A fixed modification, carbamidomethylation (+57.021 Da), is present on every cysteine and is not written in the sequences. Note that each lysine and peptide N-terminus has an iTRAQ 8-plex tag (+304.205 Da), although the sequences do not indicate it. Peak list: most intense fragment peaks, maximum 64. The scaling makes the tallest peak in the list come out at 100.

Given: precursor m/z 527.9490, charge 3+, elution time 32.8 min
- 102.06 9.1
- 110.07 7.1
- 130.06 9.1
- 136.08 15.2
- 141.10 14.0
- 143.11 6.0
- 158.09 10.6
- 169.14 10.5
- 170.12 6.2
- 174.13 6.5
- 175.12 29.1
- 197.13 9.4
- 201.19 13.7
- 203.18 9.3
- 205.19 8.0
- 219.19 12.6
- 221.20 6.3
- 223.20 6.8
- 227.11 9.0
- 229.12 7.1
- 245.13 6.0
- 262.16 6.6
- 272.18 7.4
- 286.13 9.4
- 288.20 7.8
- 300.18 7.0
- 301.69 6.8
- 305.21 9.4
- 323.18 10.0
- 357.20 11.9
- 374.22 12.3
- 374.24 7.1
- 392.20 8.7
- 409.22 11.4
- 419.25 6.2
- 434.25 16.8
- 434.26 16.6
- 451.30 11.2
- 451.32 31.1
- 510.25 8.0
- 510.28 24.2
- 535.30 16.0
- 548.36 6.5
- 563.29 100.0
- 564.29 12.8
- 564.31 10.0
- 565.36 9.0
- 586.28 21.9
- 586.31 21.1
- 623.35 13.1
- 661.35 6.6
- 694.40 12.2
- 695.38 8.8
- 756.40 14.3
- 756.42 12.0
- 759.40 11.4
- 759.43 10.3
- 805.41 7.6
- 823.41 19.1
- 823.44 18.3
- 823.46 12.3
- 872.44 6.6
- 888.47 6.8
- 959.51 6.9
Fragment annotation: y1 +R at 175.12 | y2 +S at 262.16 | y3 +F at 409.22 | y4 +T at 510.28 | y5 +L at 623.35 | y6 +A at 694.40 | y7 +E at 823.44 | b1 +E at 434.26 | b2 +E at 563.29 | b4 +PV at 759.43 | b5 +E at 888.47 | b6 +A at 959.51 | y1-NH3 at 158.09 | y2-NH3 at 245.13 | y3-NH3 at 392.20 | y7-H2O at 805.41 | a2 at 535.30 | E immonium at 102.06 | intact tag at 305.21
Candidate peptides:
1. EEPVEALTFSR: 0.99
Modified residues: only the fixed ones; Monoisotopic mass: 1580.8353 Da; Precursor mass error: -6.4 ppm; Bonds covered: 9 of 10; From protein: Latent transforming growth factor beta binding protein 1 (LTBP1, A0ABI7WTN2)

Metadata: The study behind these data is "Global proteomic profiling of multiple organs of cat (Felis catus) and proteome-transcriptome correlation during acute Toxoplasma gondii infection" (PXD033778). The biological material was derived from Felis catus. Experimental condition: time: 7 days post-infection. Digestion enzyme: trypsin. Tandem mass spectra were obtained on TripleTOF 5600.